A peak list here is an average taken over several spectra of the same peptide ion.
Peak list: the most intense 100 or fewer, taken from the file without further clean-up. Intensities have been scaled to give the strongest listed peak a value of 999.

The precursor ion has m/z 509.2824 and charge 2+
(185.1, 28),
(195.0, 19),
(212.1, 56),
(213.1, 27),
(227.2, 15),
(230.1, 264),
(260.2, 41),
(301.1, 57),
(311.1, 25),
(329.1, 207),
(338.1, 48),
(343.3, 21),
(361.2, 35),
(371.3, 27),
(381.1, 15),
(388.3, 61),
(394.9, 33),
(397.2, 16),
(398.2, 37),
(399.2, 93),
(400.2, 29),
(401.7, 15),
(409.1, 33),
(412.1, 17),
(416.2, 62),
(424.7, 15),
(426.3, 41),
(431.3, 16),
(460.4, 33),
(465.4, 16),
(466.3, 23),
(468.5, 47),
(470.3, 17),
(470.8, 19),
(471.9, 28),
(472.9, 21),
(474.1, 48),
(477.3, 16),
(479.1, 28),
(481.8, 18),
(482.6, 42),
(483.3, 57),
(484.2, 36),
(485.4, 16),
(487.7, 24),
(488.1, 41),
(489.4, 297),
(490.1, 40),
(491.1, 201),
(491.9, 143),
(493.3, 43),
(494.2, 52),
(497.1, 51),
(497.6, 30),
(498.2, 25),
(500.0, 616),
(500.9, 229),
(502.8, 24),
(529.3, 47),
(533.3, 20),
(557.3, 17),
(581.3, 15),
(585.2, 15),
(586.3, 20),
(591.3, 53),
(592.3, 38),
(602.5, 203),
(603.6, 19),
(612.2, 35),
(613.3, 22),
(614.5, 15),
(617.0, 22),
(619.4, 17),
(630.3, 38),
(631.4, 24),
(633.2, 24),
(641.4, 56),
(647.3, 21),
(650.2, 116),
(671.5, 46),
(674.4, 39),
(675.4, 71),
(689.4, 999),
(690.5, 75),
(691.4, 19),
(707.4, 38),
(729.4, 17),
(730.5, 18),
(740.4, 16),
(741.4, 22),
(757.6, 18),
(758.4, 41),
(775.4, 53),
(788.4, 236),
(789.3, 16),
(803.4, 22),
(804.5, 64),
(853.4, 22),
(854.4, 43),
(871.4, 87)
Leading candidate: DNVSLTQIK [99%]
Modified residues: none | Formula: C43H76N12O16 | Explained intensity: 58% | Source protein: Coatomer subunit delta (ret2, O74496) | Location: 123-131 | Species: Schizosaccharomyces pombe | Order taken from the database: D1-N2
Peak labels:
b2-H2O 212.1
b2 230.1
y2 260.2
a3 301.1
b3-H2O 311.1
b3 329.1
y3 388.3
b4-H2O 398.2
b4-NH3 399.2
b4-NH3 iso1 400.2
b4 416.2
y4 489.4
prec-H2O^2 500.0
b5 529.3
y5 602.5
y5 iso1 603.6
b6 630.3
y6-H2O 671.5
y6 689.4
y6 iso1 690.5
b7-NH3 741.4
b7 758.4
y7 788.4
y7 iso1 789.3
b8-H2O 853.4
b8-NH3 854.4
b8 871.4

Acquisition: The specimen is from Schizosaccharomyces pombe. Fragmentation = CID. Fragment masses are of low resolution, good to about 0.5 m/z.